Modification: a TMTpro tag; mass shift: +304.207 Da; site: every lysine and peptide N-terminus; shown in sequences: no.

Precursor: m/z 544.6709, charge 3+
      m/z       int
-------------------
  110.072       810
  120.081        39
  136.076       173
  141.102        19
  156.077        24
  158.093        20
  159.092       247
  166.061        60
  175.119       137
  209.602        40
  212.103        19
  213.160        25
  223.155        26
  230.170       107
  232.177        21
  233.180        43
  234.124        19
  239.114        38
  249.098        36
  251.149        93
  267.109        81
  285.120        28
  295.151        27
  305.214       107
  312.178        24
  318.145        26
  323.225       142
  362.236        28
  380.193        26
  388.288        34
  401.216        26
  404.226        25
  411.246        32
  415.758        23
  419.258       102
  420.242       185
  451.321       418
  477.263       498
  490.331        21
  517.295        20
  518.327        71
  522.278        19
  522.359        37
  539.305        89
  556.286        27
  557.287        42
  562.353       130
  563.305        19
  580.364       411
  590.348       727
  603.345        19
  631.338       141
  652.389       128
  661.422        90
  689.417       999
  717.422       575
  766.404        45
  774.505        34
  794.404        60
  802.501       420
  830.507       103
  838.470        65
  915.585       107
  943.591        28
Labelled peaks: y1 (451.321), y2 (580.364), y3 (717.422), y4 (830.507), y4^2+ (415.758), y5 (943.591), b1 (362.236), b2 (477.263), b3 (590.348), b4 (689.417), b5 (802.501), b6 (915.585), a3 (562.353), a4 (661.422), a5 (774.505), internal IV (213.160), internal IH-CO (223.155), internal HE-CO (239.114), internal HE-H2O (249.098), internal IH (251.149), internal HE (267.109), internal IHE (380.193), immonium H (110.072), tag ion (305.214)
Proposed sequence: GDIVIIHEK (confidence 0.99)
Modified residues: only the fixed ones
Molecular formula: C62[13C]14H128N14[15N]4O20
Monoisotopic mass: 1630.9903 Da
Mass error: +0.3 ppm
Intensity explained: 71%
Cleavages seen: 8 of 8
Source protein: Nostrin (NOSTRIN, Q8IVI9)
Organism: Homo sapiens

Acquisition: Origin (species): Homo sapiens. The study seeks molecular signatures of myocardial recovery (reverse remodeling) after left ventricular assist device support in heart failure. Paired pre- and post-LVAD myocardial samples from responders and non-responders, plus non-failing control hearts, were profiled by RNA-seq and TMT proteomics and phosphoproteomics, with follow-up in rodent cardiomyocytes and engineered heart tissues. Digestion of the proteins employed trypsin. Run on Q Exactive HF-X. Where isotope peaks gave a fragment's charge, it was converted to its singly charged m/z.